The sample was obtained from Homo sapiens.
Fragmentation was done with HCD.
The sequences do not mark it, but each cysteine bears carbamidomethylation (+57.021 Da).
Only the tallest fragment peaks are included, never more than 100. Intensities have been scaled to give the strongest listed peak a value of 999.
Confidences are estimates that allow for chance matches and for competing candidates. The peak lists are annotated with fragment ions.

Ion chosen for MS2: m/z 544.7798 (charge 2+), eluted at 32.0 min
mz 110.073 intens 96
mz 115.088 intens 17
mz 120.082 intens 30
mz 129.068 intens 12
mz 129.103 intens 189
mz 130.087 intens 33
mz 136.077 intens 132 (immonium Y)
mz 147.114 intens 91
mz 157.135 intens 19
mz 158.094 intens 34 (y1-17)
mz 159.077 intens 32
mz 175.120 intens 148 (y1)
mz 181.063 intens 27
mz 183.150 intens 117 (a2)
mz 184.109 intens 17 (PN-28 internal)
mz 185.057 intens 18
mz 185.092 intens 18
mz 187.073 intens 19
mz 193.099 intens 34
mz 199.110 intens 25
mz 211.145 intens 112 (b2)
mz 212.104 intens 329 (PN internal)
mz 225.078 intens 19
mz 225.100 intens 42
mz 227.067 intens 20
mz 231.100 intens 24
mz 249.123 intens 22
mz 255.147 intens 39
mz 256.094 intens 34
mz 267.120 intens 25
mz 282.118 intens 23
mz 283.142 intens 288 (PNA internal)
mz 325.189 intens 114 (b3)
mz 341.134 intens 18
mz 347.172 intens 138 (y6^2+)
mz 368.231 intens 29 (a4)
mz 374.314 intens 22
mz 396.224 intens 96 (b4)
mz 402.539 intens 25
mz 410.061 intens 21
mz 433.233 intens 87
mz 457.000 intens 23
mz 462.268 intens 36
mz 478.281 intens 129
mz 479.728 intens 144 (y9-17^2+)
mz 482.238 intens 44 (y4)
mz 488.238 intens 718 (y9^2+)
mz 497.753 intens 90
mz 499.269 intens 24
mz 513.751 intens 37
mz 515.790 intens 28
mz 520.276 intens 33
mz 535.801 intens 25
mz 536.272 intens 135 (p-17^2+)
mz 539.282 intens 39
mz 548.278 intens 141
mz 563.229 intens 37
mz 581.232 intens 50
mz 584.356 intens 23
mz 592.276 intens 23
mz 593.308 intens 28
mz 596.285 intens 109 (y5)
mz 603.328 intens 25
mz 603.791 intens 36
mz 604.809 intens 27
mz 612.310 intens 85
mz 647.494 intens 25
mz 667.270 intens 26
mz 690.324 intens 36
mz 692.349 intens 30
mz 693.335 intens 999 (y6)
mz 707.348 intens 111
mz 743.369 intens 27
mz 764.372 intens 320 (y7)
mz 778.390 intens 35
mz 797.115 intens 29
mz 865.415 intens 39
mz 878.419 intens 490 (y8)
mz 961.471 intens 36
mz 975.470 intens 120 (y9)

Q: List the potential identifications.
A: LPNAPNSYGR
Posterior probability: 0.99

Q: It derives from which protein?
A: Cyclin-dependent kinase inhibitor 2A (CDKN2A, P42771), residues 37 to 46.